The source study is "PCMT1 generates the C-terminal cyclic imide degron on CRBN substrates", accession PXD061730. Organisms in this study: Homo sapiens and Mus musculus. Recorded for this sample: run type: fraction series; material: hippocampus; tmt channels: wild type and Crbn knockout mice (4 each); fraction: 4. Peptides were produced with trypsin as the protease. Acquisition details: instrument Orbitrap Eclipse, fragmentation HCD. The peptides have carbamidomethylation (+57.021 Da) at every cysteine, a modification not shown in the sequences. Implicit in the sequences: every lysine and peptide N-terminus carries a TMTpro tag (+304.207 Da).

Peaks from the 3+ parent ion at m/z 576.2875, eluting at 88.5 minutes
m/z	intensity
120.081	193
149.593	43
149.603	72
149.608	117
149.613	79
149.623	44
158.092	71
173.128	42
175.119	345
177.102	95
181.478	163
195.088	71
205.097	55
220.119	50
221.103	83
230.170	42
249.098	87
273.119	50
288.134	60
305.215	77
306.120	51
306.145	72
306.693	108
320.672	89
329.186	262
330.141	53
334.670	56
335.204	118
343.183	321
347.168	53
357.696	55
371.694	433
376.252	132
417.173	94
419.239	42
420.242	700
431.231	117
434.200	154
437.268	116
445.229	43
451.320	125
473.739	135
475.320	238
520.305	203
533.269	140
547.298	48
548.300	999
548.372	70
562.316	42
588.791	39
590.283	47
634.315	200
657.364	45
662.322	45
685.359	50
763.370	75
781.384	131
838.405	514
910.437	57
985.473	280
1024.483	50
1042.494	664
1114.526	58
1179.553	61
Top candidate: DQHGFGFTVSGDR (confidence 99%)
Formula: C69[13C]7H112N20[15N]2O24
Intensity explained: 72%
Bond coverage: 11 of 12
Annotation: y(1)+ (175.119) | y(3)+ (347.168) | y(4)+ (434.200) | y(5)+ (533.269) | y(6)+ (634.315) | y(7)+ (781.384) | y(8)+ (838.405) | y(9)+ (985.473) | y(10)+ (1042.494) | y(11)+ (1179.553) | y(11)++ (590.283) | b(1)+ (420.242) | b(2)+ (548.300) | b(3)+ (685.359) | b(3)++ (343.183) | b(4)++ (371.694) | b(5)++ (445.229) | b(6)++ (473.739) | y(1)-NH3+ (158.092) | y(2)-NH3+ (273.119) | y(3)-NH3+ (330.141) | y(4)-NH3+ (417.173) | y(7)-H2O+ (763.370) | y(10)-H2O+ (1024.483) | b(3)-NH3++ (334.670) | b(8)-H2O++ (588.791) | a(2)+ (520.305) | a(3)+ (657.364) | int(GF-CO) (177.102) | int(HG) (195.088) | int(GF) (205.097) | int(GFT-H2O) (288.134) | int(GFT) (306.145) | immonium F (120.081) | intact tag (305.215)